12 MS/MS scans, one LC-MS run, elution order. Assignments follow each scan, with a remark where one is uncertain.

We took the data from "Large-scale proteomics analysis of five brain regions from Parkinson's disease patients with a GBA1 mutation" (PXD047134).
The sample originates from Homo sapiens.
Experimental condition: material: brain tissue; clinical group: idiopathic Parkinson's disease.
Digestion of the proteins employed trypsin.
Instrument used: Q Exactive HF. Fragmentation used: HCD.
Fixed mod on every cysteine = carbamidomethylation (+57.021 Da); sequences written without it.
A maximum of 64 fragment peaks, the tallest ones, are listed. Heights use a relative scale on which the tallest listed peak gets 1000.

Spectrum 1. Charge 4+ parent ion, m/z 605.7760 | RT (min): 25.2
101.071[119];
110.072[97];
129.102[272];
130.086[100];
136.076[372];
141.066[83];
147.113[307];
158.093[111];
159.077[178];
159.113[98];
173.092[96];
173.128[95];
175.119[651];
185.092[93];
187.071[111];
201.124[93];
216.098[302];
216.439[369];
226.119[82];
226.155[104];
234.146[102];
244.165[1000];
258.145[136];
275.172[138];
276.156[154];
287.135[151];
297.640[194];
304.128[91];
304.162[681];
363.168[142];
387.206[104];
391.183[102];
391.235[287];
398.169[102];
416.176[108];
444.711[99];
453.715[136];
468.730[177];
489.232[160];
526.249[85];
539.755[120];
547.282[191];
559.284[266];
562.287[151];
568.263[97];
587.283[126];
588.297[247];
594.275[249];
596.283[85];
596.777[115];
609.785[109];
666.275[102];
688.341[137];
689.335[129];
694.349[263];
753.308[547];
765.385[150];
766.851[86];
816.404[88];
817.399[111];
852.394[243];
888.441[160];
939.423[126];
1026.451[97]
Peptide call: RGHQDPSQATGTTGSSVSCTEEK
Confidence in the match: 0.99
Fragment ions:
147.113 → y1 +K
276.156 → y2 +E
666.275 → y5 +CTE
753.308 → y6 +S
939.423 → y8 +SV
1026.451 → y9 +S
594.275 → b5
297.640 → b5^2+
453.715 → b8^2+ +PSQ
489.232 → b9^2+ +A
539.755 → b10^2+ +T
568.263 → b11^2+ +G
129.102 → y1-H2O
130.086 → y1-NH3
258.145 → y2-H2O
444.711 → b8-H2O^2+
609.785 → b12-H2O^2+
287.135 → int(SQA)
101.071 → immonium Q
110.072 → immonium H

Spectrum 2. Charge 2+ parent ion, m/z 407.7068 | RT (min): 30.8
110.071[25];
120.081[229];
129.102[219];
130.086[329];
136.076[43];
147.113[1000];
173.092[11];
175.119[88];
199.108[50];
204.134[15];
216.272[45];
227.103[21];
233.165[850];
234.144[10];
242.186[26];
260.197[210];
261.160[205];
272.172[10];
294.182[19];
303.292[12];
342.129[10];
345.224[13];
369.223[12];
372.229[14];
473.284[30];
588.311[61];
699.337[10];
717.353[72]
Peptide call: PEDQVAR
Confidence in the match: 0.90
Fragment ions:
175.119 → y1 +R
345.224 → y3 +VA
473.284 → y4 +Q
588.311 → y5 +D
717.353 → y6 +E
227.103 → b2 +PE
342.129 → b3 +D
699.337 → y6-H2O
199.108 → a2

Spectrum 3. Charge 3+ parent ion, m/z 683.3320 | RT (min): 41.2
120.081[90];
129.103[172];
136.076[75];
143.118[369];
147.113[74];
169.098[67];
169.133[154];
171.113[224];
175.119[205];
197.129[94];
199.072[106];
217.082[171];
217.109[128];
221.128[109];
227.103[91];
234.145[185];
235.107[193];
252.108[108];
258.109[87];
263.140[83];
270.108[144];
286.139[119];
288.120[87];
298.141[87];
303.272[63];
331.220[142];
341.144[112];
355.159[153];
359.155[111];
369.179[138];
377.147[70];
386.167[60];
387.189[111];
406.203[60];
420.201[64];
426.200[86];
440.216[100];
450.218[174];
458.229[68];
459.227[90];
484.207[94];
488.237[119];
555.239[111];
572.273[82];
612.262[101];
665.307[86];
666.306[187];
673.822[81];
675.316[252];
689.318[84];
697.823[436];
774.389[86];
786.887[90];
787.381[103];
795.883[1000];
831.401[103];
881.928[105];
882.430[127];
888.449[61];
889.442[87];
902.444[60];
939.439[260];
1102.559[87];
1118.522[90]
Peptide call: AVN[Deamidated]TAPVPGQTPHDESDRR
Confidence in the match: 0.90
Fragment ions:
175.119 → y1 +R
331.220 → y2 +R
697.823 → y12^2+
795.883 → y14^2+ +PV
831.401 → y15^2+ +A
881.928 → y16^2+ +T
939.439 → y17^2+ +N[Deamidated]
171.113 → b2 +AV
286.139 → b3 +N[Deamidated]
387.189 → b4 +T
458.229 → b5 +A
689.318 → y12-NH3^2+
786.887 → y14-H2O^2+
369.179 → b4-H2O
440.216 → b5-H2O
143.118 → a2
169.098 → int(AP)
169.133 → int(PV-CO)
197.129 → int(PV)
199.072 → int(N[Deamidated]T-H2O)
217.082 → int(N[Deamidated]T)
270.108 → int(N[Deamidated]TA-H2O)
288.120 → int(N[Deamidated]TA)
882.430 → y16^2+ iso1

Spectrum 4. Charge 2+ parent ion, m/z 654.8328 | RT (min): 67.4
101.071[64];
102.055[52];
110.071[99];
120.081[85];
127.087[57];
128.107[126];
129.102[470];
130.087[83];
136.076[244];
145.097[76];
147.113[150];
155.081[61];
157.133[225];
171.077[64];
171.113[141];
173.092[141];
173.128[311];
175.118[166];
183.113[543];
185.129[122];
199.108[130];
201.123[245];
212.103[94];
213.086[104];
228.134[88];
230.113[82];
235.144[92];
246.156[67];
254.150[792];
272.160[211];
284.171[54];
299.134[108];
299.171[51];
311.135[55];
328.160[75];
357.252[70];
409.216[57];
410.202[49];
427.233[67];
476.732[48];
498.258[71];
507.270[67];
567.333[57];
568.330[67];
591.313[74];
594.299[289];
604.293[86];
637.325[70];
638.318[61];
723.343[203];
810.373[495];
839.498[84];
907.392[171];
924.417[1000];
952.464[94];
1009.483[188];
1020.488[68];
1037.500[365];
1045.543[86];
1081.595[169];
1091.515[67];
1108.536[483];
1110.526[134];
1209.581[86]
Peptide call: VTALNSESNFAR
Confidence in the match: 0.99
Fragment ions:
175.118 → y1 +R
246.156 → y2 +A
507.270 → y4 +NF
594.299 → y5 +S
723.343 → y6 +E
810.373 → y7 +S
924.417 → y8 +N
1037.500 → y9 +L
1108.536 → y10 +A
1209.581 → y11 +T
201.123 → b2 +VT
272.160 → b3 +A
907.392 → y8-NH3
1091.515 → y10-NH3
183.113 → b2-H2O
254.150 → b3-H2O
173.128 → a2
145.097 → int(TA-CO)
155.081 → int(TA-H2O)
157.133 → int(AL-CO)
173.092 → int(TA)
185.129 → int(AL)
228.134 → int(LN)
299.171 → int(ALN)
102.055 → immonium E
120.081 → immonium F

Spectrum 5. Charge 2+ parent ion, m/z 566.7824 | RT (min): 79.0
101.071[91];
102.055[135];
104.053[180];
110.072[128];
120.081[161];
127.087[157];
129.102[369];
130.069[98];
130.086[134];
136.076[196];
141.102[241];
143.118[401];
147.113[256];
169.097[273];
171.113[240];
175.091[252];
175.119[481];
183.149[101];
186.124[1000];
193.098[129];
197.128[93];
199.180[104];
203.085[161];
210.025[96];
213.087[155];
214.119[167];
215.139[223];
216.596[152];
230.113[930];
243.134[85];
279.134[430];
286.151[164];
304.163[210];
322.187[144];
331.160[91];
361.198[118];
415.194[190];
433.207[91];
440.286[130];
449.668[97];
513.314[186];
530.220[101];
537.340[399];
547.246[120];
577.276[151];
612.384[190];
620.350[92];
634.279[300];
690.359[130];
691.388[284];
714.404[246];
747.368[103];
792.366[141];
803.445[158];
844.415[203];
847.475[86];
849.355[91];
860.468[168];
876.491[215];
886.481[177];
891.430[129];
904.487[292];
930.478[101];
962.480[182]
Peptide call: MATDPEN[Deamidated]IIK
Confidence in the match: 0.40
Other candidates: other, probability 0.60
Fragment ions:
147.113 → y1 +K
714.404 → y6
930.478 → y8 +TD
203.085 → b2 +MA
129.102 → y1-H2O
130.086 → y1-NH3
175.091 → a2
102.055 → immonium E
104.053 → immonium M

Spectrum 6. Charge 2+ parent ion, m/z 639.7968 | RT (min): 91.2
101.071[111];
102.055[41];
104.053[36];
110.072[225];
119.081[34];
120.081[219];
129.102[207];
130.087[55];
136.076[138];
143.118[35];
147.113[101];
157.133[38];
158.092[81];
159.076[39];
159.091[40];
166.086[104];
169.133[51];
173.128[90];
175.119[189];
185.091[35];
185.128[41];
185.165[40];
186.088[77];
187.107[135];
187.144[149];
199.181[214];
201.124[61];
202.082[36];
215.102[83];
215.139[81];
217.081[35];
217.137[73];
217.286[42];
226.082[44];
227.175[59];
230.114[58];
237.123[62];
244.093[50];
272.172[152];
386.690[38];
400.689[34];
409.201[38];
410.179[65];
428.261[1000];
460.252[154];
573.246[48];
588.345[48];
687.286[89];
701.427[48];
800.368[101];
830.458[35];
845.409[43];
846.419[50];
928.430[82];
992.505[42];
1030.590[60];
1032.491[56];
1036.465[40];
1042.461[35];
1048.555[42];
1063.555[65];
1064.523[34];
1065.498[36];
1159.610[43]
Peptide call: SNAHYNLQNAF
Confidence in the match: 0.95
Fragment ions:
166.086 → y1 +F
237.123 → y2 +A
202.082 → b2 +SN
410.179 → b4 +AH
573.246 → b5 +Y
687.286 → b6 +N
800.368 → b7 +L
400.689 → b7^2+
928.430 → b8 +Q
1042.461 → b9 +N
101.071 → immonium Q
110.072 → immonium H
120.081 → immonium F
136.076 → immonium Y

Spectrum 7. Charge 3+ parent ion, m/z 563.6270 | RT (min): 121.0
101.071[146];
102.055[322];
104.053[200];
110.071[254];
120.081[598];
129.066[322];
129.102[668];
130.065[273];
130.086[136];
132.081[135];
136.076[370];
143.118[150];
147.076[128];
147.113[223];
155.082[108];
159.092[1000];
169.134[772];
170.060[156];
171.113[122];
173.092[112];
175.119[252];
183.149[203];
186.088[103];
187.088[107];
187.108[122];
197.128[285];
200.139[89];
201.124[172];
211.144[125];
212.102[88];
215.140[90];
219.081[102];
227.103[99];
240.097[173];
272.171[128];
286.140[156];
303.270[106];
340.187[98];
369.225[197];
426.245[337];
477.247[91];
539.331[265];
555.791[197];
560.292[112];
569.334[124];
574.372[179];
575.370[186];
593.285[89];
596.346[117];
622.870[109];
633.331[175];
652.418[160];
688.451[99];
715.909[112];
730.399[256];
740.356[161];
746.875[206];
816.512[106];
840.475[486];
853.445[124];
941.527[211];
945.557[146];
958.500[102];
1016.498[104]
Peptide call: PVPLEHYLFTGNSSK
Confidence in the match: 0.90
Fragment ions:
147.113 → y1 +K
593.285 → y6
740.356 → y7 +F
853.445 → y8 +L
1016.498 → y9 +Y
746.875 → y13^2+
197.128 → b2 +PV
129.102 → y1-H2O
130.086 → y1-NH3
169.134 → a2
340.187 → int(PLE)
477.247 → int(PLEH)
102.055 → immonium E
110.071 → immonium H
120.081 → immonium F
136.076 → immonium Y

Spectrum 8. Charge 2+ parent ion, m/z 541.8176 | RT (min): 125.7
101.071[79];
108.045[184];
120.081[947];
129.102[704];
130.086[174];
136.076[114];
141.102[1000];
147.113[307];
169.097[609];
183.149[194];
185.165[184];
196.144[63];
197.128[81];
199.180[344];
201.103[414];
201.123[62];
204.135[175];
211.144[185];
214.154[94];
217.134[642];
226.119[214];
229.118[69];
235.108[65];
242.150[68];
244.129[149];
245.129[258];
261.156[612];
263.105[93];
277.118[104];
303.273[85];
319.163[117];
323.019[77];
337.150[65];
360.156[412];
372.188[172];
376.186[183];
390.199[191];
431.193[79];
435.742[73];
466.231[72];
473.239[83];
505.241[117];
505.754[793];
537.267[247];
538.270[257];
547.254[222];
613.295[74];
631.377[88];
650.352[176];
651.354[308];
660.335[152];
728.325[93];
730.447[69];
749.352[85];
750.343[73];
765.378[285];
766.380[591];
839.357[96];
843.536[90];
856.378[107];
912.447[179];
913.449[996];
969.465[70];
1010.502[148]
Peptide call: VLPILPMN[Deamidated]GK
Confidence in the match: 0.90
Fragment ions:
147.113 → y1 +K
204.135 → y2 +G
319.163 → y3 +N[Deamidated]
547.254 → y5 +PM
660.335 → y6 +L
435.742 → y8^2+ +PI
129.102 → y1-H2O
130.086 → y1-NH3
185.165 → a2

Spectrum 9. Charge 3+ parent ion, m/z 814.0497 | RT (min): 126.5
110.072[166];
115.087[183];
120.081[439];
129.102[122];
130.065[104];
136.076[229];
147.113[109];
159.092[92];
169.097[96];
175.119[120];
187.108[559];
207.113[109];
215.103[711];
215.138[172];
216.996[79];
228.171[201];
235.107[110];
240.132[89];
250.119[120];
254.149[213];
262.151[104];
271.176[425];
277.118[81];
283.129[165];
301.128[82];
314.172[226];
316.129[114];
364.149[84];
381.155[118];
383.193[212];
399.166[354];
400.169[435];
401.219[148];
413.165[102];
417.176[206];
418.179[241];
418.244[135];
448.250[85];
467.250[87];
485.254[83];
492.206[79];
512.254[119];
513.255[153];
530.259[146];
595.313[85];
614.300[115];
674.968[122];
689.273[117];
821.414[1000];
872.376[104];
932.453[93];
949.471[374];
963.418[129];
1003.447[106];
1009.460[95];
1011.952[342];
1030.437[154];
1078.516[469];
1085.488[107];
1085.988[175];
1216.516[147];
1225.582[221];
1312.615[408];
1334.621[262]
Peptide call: LR[Deamidated]FPAEDEFPDLSAHNNHMAK
Confidence in the match: 0.40
Other candidates: other, probability 0.60
Fragment ions:
147.113 → y1 +K
1009.460 → y9
1334.621 → y12 +PDL
963.418 → y17^2+
1011.952 → y18^2+ +P
674.968 → y18^3+
1085.488 → y19^2+ +F
271.176 → b2 +LR[Deamidated]
418.244 → b3 +F
129.102 → y1-H2O
1003.447 → y18-NH3^2+
254.149 → b2-NH3
401.219 → b3-NH3
413.165 → int(PAED)
689.273 → int(PAEDEF)
110.072 → immonium H
120.081 → immonium F
1085.988 → y19^2+ iso1

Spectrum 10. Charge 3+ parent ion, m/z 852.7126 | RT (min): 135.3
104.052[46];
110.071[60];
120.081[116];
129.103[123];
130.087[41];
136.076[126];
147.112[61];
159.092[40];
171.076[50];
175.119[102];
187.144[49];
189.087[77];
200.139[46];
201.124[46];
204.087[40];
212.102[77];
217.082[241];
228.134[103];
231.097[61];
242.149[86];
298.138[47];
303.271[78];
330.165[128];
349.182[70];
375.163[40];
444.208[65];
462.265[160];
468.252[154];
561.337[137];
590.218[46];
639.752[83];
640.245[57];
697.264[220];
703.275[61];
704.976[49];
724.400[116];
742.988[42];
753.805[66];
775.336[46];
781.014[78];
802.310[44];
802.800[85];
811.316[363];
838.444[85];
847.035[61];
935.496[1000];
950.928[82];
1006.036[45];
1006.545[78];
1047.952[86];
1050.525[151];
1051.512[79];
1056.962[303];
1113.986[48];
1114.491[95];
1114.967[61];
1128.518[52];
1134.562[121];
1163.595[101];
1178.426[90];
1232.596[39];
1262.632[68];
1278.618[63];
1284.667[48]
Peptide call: TDLNPDNLQGGDDLDPNYVLSSR and a calcium ion in place of two protons (+37.947 Da), position not fixed by the fragments
Confidence in the match: 0.90
Fragment ions:
175.119 → y1 +R
349.182 → y3 +SS
462.265 → y4 +L
561.337 → y5 +V
724.400 → y6 +Y
838.444 → y7 +N
935.496 → y8 +P
468.252 → y8^2+
1050.525 → y9 +D
1163.595 → y10 +L
1278.618 → y11 +D
950.928 → y17^2+
1056.962 → y19^2+ +PD
1113.986 → y20^2+ +N
742.988 → y20^3+
217.082 → b2 +TD
330.165 → b3 +L
444.208 → b4 +N
1047.952 → y19-H2O^2+
189.087 → a2
847.035 → precursor-NH3^3+
200.139 → int(LN-CO)
201.124 → int(LS)
212.102 → int(NP)
228.134 → int(LN)
242.149 → int(LQ)
136.076 → immonium Y
1114.491 → y20^2+ iso1

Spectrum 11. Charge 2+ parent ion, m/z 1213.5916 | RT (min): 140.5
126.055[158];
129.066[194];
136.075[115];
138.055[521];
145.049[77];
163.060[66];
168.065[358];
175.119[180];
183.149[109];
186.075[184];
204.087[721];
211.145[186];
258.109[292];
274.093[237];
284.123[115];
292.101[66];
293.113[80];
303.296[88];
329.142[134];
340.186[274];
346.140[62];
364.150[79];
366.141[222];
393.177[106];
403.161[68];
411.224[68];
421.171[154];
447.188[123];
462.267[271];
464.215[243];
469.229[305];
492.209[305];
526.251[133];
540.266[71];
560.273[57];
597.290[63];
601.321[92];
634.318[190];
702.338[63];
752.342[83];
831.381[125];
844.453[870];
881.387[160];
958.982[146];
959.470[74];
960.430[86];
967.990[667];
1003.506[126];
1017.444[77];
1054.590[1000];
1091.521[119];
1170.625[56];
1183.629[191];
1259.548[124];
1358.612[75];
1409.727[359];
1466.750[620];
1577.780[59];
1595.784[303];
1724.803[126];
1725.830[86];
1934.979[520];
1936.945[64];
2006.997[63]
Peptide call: GAEYAPLEEGPEEPLPLGN[Deamidated]TSVR
Confidence in the match: 0.98
Fragment ions:
175.119 → y1 +R
462.267 → y4 +TSV
634.318 → y6 +GN[Deamidated]
844.453 → y8 +PL
1054.590 → y10 +PL
1183.629 → y11 +E
1409.727 → y13 +PE
1466.750 → y14 +G
1595.784 → y15 +E
1934.979 → y18 +PLE
967.990 → y18^2+
1003.506 → y19^2+ +A
129.066 → b2 +GA
258.109 → b3 +E
421.171 → b4 +Y
492.209 → b5 +A
702.338 → b7 +PL
831.381 → b8 +E
960.430 → b9 +E
1017.444 → b10 +G
560.273 → y5-NH3
1577.780 → y15-H2O
958.982 → y18-H2O^2+
959.470 → y18-NH3^2+
403.161 → b4-H2O
393.177 → a4
464.215 → a5
183.149 → int(PL-CO)
211.145 → int(PL)
284.123 → int(EGP)
293.113 → int(EY)
340.186 → int(PLE)
346.140 → int(AEY-H2O)
364.150 → int(AEY)
411.224 → int(APLE)
469.229 → int(PLEE)
526.251 → int(PLEEG)
136.075 → immonium Y

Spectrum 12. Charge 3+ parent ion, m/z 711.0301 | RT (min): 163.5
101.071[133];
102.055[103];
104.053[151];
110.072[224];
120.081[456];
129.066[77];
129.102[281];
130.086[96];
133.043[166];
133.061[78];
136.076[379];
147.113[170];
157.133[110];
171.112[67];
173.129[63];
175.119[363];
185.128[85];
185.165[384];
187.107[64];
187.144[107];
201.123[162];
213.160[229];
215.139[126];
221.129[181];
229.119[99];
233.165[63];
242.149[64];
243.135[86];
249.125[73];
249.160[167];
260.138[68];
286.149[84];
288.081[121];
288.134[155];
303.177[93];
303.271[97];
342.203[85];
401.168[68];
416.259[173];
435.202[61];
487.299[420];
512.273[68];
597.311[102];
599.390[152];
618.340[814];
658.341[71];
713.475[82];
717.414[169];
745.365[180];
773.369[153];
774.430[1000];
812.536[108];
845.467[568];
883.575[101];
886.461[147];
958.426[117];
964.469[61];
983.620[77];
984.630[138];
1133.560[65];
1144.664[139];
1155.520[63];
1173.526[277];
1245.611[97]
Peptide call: VIESTQDLGN[Deamidated]DLAGVMALQR
Confidence in the match: 0.95
Fragment ions:
175.119 → y1 +R
303.177 → y2 +Q
416.259 → y3 +L
487.299 → y4 +A
618.340 → y5 +M
717.414 → y6 +V
774.430 → y7 +G
845.467 → y8 +A
213.160 → b2 +VI
342.203 → b3 +E
658.341 → b6 +STQ
773.369 → b7 +D
1173.526 → b11
286.149 → y2-NH3
512.273 → b5-H2O
1155.520 → b11-H2O
185.165 → a2
129.066 → int(AG)
157.133 → int(LA-CO)
171.112 → int(LG)
185.128 → int(LA)
201.123 → int(DL-CO)
215.139 → int(IE-CO)
229.119 → int(DL)
242.149 → int(LQ)
243.135 → int(IE)
288.081 → int(GN[Deamidated]D)
401.168 → int(DLGN[Deamidated])
101.071 → immonium Q
102.055 → immonium E
104.053 → immonium M